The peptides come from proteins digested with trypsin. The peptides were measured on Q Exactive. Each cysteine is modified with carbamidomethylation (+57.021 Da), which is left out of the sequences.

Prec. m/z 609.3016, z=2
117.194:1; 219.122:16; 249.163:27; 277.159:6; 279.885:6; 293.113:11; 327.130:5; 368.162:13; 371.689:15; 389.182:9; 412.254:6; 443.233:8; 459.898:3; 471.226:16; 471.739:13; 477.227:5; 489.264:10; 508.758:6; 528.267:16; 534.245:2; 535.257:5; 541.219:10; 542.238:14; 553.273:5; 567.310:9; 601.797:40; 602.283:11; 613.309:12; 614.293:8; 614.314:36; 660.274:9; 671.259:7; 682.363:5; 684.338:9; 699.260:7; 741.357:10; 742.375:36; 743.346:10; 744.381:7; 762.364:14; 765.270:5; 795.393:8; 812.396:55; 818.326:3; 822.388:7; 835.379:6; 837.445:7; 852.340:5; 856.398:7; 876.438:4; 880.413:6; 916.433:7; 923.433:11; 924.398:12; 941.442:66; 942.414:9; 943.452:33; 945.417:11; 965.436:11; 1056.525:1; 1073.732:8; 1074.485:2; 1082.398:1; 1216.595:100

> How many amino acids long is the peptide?
It has 11 residues.

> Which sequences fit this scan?
YIEAGATEHAR (almost certain)

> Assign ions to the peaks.
- y5, 613.309
- y6, 684.338
- y7, 741.357
- y8, 812.396
- y9, 941.442
- y9++, 471.226
- b2, 277.159
- b4, 477.227
- b5, 534.245
- b8, 835.379
- y9-H2O, 923.433
- y9-NH3, 924.398
- a2, 249.163

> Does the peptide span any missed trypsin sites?
Count: 0.

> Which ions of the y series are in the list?
y5, y6, y7, y8 and y9.

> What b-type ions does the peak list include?
b2, b4, b5 and b8.